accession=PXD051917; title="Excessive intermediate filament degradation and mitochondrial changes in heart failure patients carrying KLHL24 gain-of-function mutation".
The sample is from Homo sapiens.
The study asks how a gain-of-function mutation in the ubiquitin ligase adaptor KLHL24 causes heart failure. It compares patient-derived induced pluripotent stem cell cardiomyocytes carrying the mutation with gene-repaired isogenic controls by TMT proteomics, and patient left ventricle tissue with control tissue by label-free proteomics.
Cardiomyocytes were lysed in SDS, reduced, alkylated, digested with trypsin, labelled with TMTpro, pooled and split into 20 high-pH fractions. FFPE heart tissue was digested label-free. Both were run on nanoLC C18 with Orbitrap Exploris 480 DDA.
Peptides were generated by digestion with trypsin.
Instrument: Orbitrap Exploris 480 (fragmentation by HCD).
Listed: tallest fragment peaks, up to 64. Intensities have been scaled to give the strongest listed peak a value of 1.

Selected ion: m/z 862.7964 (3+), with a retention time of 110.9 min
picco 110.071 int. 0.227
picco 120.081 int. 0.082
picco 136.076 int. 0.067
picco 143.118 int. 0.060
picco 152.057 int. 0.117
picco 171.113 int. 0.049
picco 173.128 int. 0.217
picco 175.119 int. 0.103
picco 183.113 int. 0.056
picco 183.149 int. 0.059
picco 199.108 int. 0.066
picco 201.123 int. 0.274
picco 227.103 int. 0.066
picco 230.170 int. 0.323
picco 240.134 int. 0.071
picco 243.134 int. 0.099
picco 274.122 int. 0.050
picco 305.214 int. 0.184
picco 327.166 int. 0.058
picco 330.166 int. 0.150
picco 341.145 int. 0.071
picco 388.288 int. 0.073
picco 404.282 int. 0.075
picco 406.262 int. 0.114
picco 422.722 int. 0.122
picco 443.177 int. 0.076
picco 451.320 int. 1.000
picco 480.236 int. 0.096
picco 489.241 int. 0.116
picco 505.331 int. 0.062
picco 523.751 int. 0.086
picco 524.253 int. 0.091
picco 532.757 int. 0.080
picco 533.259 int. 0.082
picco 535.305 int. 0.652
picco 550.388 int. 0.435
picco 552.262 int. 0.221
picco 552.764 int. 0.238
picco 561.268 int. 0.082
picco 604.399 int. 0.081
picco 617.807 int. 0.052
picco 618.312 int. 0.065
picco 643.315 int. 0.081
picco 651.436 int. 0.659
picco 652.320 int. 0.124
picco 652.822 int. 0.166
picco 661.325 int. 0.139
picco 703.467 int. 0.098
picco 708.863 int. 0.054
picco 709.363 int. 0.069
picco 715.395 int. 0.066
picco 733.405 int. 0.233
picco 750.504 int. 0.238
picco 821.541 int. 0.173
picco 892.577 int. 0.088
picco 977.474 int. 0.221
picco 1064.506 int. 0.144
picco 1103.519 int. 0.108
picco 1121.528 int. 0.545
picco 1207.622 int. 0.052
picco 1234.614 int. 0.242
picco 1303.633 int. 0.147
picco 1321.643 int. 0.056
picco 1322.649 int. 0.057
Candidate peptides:
1) (+304.21)-TEPTEDSGISLEMAAVTVK(+304.21) (99%)
Mods: a TMTpro tag on the N-terminus and a TMTpro tag on K19 | Chemical formula: C99[13C]14H190N22[15N]4O39S | Precursor error: -3.2 ppm | Intensity explained: 65% | Cleavages seen: 14 of 18 | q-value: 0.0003 | Protein match: General transcription factor II-I (GTF2I, P78347) | Neutral mass: 2585.367 Da | Residues the ladder does not order: P3-T4, E5-D6, L11-M13
Fragment matches:
picco 110.071 int. 0.227 <n/a>
picco 120.081 int. 0.082 <n/a>
picco 136.076 int. 0.067 <n/a>
picco 143.118 int. 0.060 <internal-GI-28>
picco 152.057 int. 0.117 <n/a>
picco 171.113 int. 0.049 <internal-GI>
picco 173.128 int. 0.217 <internal-IS-28>
picco 175.119 int. 0.103 <n/a>
picco 183.113 int. 0.056 <internal-IS-18>
picco 183.149 int. 0.059 <n/a>
picco 199.108 int. 0.066 <internal-PT>
picco 201.123 int. 0.274 <internal-IS>
picco 227.103 int. 0.066 <internal-EP>
picco 230.170 int. 0.323 <n/a>
picco 240.134 int. 0.071 <n/a>
picco 243.134 int. 0.099 <internal-LE>
picco 274.122 int. 0.050 <internal-MAA>
picco 305.214 int. 0.184 <cleaved tag>
picco 327.166 int. 0.058 <n/a>
picco 330.166 int. 0.150 <internal-SLE>
picco 341.145 int. 0.071 <n/a>
picco 388.288 int. 0.073 <n/a>
picco 404.282 int. 0.075 <n/a>
picco 406.262 int. 0.114 <b1>
picco 422.722 int. 0.122 <n/a>
picco 443.177 int. 0.076 <internal-PTED>
picco 451.320 int. 1.000 <y1>
picco 480.236 int. 0.096 <n/a>
picco 489.241 int. 0.116 <n/a>
picco 505.331 int. 0.062 <n/a>
picco 523.751 int. 0.086 <n/a>
picco 524.253 int. 0.091 <n/a>
picco 532.757 int. 0.080 <n/a>
picco 533.259 int. 0.082 <n/a>
picco 535.305 int. 0.652 <b2>
picco 550.388 int. 0.435 <y2>
picco 552.262 int. 0.221 <n/a>
picco 552.764 int. 0.238 <n/a>
picco 561.268 int. 0.082 <n/a>
picco 604.399 int. 0.081 <n/a>
picco 617.807 int. 0.052 <n/a>
picco 618.312 int. 0.065 <n/a>
picco 643.315 int. 0.081 <n/a>
picco 651.436 int. 0.659 <y3>
picco 652.320 int. 0.124 <n/a>
picco 652.822 int. 0.166 <n/a>
picco 661.325 int. 0.139 <n/a>
picco 703.467 int. 0.098 <n/a>
picco 708.863 int. 0.054 <n/a>
picco 709.363 int. 0.069 <n/a>
picco 715.395 int. 0.066 <b4-18>
picco 733.405 int. 0.233 <b4>
picco 750.504 int. 0.238 <y4>
picco 821.541 int. 0.173 <y5>
picco 892.577 int. 0.088 <y6>
picco 977.474 int. 0.221 <b6>
picco 1064.506 int. 0.144 <b7>
picco 1103.519 int. 0.108 <b8-18>
picco 1121.528 int. 0.545 <b8>
picco 1207.622 int. 0.052 <n/a>
picco 1234.614 int. 0.242 <b9>
picco 1303.633 int. 0.147 <b10-18>
picco 1321.643 int. 0.056 <b10>
picco 1322.649 int. 0.057 <b10 M+1>